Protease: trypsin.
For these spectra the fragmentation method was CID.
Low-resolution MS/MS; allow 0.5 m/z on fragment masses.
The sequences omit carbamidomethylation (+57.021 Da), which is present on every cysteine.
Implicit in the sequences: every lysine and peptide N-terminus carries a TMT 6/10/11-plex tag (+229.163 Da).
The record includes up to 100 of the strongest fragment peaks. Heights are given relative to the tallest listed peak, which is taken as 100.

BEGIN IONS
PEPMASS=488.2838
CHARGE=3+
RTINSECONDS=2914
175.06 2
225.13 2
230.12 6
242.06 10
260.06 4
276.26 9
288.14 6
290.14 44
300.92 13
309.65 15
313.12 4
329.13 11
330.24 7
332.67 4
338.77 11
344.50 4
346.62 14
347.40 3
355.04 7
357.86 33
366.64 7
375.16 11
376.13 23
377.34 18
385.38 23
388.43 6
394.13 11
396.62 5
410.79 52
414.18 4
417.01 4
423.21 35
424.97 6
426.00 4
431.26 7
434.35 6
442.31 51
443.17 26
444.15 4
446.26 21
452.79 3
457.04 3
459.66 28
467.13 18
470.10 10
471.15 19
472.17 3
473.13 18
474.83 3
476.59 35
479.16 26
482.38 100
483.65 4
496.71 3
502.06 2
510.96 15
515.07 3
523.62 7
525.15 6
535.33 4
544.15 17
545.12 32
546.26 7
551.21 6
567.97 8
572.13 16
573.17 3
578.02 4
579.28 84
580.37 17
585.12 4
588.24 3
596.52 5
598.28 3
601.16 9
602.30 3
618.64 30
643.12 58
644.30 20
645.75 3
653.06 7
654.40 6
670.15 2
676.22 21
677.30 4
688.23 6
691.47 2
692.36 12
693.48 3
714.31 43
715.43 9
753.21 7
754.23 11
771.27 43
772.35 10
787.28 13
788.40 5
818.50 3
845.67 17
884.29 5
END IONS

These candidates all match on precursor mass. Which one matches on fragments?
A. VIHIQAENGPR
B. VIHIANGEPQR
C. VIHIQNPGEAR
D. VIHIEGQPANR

A - VIHIQAENGPR.

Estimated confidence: confident
Labelled peaks:
m/z 482.38: parent-H2O+++
m/z 579.28: b3
m/z 643.12: y6
m/z 410.79: b5++
m/z 442.31: b2
m/z 290.14: b3++
m/z 771.27: y7
m/z 443.17: y4
m/z 446.26: b6++
m/z 644.30: y6 isotope
m/z 580.37: b3 isotope
m/z 572.13: y5
m/z 510.96: b7++
m/z 346.62: b4++
m/z 692.36: b4
m/z 754.23: y7-NH3
m/z 329.13: y3 or b1
m/z 772.35: y7 isotope
m/z 567.97: y10++ or b8++
m/z 884.29: y8
m/z 444.15: y4 isotope
m/z 573.17: y5 isotope
m/z 693.48: b4 isotope
m/z 175.06: y1